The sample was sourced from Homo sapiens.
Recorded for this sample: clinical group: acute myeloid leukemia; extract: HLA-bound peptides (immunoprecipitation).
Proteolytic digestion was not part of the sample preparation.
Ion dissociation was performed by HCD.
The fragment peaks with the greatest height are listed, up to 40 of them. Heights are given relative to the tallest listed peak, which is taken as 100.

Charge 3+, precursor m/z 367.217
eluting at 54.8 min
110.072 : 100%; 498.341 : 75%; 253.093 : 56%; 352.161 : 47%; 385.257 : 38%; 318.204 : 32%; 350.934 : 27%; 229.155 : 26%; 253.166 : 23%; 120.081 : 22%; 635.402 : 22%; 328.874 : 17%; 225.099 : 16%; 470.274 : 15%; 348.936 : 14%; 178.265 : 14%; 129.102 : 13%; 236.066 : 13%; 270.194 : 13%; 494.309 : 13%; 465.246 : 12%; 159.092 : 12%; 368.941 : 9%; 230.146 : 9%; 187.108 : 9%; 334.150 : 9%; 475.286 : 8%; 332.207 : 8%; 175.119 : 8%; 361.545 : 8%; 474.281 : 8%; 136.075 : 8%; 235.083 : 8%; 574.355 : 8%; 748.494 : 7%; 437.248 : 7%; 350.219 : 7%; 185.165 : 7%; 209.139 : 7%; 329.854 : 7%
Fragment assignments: 110.072 [Imm-H], 498.341 [y4], 253.093 [b2], 352.161 [b3], 385.257 [y3], 318.204 [y5^2+], 229.155 [y2], 635.402 [y5], 328.874 [y8^3+], 225.099 [a2], 270.194 [internal-LR], 465.246 [b4], 334.150 [b3-18], 361.545 [precursor-17^3+], 235.083 [b2-18], 437.248 [a4], 350.219 [internal-HVL]
Candidates:
  DHVLHLRPL [very strong]
Modified residues: none
Order taken from the database: P8-L9